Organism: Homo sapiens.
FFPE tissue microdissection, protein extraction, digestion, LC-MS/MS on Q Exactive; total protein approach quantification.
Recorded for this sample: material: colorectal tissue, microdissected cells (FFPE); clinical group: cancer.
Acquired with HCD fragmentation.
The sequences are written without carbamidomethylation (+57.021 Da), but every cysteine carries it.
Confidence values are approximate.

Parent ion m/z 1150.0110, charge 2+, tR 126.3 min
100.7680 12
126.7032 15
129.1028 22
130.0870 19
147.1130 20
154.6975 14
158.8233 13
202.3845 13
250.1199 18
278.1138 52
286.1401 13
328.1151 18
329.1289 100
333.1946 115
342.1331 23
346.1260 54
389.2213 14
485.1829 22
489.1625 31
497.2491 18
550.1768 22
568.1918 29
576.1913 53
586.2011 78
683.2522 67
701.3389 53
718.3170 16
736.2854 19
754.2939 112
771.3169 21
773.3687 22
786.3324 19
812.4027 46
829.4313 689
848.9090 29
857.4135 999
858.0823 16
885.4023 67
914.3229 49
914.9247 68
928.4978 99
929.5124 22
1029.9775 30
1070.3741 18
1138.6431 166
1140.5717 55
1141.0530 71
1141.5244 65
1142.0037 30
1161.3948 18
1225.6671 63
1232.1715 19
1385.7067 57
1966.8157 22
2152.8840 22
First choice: [-17.0265]-QETEDPACCSPIVPRNEWK
Conf.: very high, 99%
Mods: cyclisation to pyroglutamate on the N-terminus; Formula: C97H147N27O34S2; Calculated monoisotopic mass: 2298.0045 Da; Mass error: +1.3 ppm; Bond coverage: 13 of 18; Protein: Peptidoglycan recognition protein 1 (PGLYRP1, O75594); Observed mass: 2298.007 Da
Matched peaks: y1-H2O 129.1028, y1-NH3 130.0870, y1 147.1130, internal-TED-H2O 328.1151, internal-PAC 329.1289, y2 333.1946, b3 342.1331, internal-TED 346.1260, internal-PACC 489.1625, internal-PRNE 497.2491, b5-H2O 568.1918, internal-PACCS 576.1913, b5 586.2011, b6 683.2522, b7-H2O 736.2854, b7 754.2939, y12(2+) 773.3687, y6-NH3 812.4027, y6 829.4313, y14-NH3(2+) 848.9090, y14(2+) 857.4135, b8 914.3229, y15(2+) 914.9247, y7 928.4978, y17(2+) 1029.9775, y9 1138.6431, b10 1161.3948, y10 1225.6671, y11 1385.7067, b17 1966.8157, b18 2152.8840